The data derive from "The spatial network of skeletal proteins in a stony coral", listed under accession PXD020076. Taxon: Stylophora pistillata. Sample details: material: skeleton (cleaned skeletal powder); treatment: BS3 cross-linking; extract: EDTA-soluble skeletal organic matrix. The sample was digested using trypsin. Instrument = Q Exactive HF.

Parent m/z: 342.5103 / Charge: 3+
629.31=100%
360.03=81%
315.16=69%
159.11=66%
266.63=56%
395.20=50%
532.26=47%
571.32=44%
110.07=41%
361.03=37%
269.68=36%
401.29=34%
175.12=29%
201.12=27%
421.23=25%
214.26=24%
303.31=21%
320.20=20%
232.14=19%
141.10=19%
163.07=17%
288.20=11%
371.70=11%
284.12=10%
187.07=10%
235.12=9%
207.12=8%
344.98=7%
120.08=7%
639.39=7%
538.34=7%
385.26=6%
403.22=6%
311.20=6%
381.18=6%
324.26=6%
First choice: PADLPHYGR (0.99)
Chemical formula: C46H68N14O13
Theoretical neutral mass: 1024.5090 Da
Intensity explained: 49%
Bonds covered: 6 of 8
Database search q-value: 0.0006
Species: Stylophora pistillata
Precursor neutral mass: 1024.509 Da
Order taken from the database: P1-D3
Peak identities: [(629.31, "y(5)"), (315.16, "y(5) 2+"), (266.63, "y(4) 2+"), (395.20, "y(3)"), (532.26, "y(4)"), (110.07, "immonium H"), (175.12, "y(1)"), (232.14, "y(2)"), (141.10, "a(2)"), (371.70, "y(6) 2+"), (284.12, "b(3)"), (187.07, "int(AD)"), (235.12, "int(PH)"), (207.12, "int(PH-CO)")]